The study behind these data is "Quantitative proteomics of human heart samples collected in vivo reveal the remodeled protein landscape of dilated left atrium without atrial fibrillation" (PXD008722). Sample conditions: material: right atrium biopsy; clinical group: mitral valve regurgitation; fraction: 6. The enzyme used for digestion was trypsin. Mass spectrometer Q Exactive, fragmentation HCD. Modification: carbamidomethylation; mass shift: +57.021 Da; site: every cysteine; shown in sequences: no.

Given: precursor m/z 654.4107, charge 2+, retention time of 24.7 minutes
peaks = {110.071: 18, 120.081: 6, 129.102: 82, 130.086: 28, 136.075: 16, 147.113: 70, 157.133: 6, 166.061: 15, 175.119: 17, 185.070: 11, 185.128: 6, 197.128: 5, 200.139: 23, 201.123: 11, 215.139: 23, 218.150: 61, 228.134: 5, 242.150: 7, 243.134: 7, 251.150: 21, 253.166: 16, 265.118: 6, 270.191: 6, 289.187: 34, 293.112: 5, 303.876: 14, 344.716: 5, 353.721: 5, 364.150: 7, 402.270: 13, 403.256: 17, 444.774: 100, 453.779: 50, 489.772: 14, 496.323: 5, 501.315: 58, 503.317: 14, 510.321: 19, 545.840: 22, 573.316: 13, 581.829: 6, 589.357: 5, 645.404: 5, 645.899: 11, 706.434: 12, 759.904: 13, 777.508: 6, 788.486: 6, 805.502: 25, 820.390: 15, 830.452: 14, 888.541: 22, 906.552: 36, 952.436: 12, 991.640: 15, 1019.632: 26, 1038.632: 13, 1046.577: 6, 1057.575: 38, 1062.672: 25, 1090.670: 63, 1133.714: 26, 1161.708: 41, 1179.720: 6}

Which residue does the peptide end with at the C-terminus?
K, that is, lysine.

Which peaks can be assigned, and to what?
444.774 b8-H2O²⁺; 129.102 y1-H2O; 147.113 y1; 1090.670 b10; 218.150 y2; 501.315 b9-H2O²⁺; 453.779 b8²⁺; 1161.708 b11; 906.552 b8; 289.187 y3; 130.086 y1-NH3; 1019.632 b9; 1133.714 a11; 1062.672 a10; 805.502 b7; 200.139 y2-H2O; 215.139 int. TL; 545.840 b10²⁺; 888.541 b8-H2O; 251.150 int. HL; 510.321 b9²⁺; 110.071 imm(H); 403.256 b7²⁺; 253.166 b2-NH3; 991.640 a9; 503.317 y5; 1038.632 y10; 402.270 y4; 706.434 b6; 645.899 prec-NH3²⁺; 201.123 y2-NH3; 185.128 int. LA; 157.133 int. LA-CO; 777.508 a7; 788.486 y8; 270.191 b2; 353.721 b6²⁺; 589.357 b5-H2O; 645.404 prec-H2O²⁺; 197.128 int. TL-H2O; 344.716 b6-H2O²⁺

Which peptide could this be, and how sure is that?
LRHLSVVTLAAK
Est. probability: 99%

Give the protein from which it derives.
COP9 signalosome complex subunit 7a (COPS7A, Q9UBW8), residues 96 to 107.

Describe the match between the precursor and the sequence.
From the calculated m/z, 654.4115, an error of -1.3 ppm follows.

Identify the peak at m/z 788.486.
Peak m/z 788.486 -> y8: the last 8 residues (SVVTLAAK), charge 1+.

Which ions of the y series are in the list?
y1, y2, y3, y4, y5, y8 and y10.